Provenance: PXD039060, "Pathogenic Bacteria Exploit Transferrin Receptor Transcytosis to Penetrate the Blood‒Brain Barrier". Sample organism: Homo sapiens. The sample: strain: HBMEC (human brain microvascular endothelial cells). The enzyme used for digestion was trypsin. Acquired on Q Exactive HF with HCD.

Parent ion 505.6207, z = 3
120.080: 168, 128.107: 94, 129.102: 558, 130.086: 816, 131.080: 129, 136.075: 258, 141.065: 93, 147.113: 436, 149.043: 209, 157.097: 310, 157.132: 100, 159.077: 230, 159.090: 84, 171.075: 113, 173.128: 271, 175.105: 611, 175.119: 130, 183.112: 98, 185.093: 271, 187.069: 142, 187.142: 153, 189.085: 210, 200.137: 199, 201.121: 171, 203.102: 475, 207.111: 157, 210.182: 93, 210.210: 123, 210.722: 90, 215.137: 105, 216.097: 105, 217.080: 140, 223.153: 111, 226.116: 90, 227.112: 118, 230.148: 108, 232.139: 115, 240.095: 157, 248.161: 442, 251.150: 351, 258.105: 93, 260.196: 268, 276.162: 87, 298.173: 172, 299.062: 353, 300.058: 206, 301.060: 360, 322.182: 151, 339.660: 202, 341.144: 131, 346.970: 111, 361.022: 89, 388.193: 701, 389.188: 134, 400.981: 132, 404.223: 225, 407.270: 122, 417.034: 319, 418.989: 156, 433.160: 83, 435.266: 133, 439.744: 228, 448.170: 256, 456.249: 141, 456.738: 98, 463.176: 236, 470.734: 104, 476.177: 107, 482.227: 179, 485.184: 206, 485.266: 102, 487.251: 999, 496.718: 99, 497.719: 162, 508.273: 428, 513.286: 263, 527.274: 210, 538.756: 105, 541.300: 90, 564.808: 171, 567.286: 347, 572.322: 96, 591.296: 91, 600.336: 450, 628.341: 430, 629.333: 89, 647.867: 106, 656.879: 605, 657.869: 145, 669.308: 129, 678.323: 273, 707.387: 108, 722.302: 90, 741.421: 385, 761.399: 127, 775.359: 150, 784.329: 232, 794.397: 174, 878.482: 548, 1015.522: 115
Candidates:
  TTLALHHLSSGHLK | 0.99
Precursor error: +2.5 ppm
Backbone bonds with an ion: 9 of 13
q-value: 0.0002
Protein: ER membrane protein complex subunit 1 (EMC1, Q8N766)
Organism: Homo sapiens
Observed mass: 1513.840 Da
Order not shown by the fragments: S9-H12
Peak assignments: y1-17 at 130.086, a2 at 175.105, y12^2 at 656.879, y1-18 at 129.102, y8 at 878.482, b2 at 203.102, y11^2 at 600.336, y1 at 147.113, y6 at 628.341, y9^2 at 508.273, y7 at 741.421, b2-18 at 185.093, y2 at 260.196, y8^2 at 439.744, b3-18 at 298.173, y10^2 at 564.808, y12-18^2 at 647.867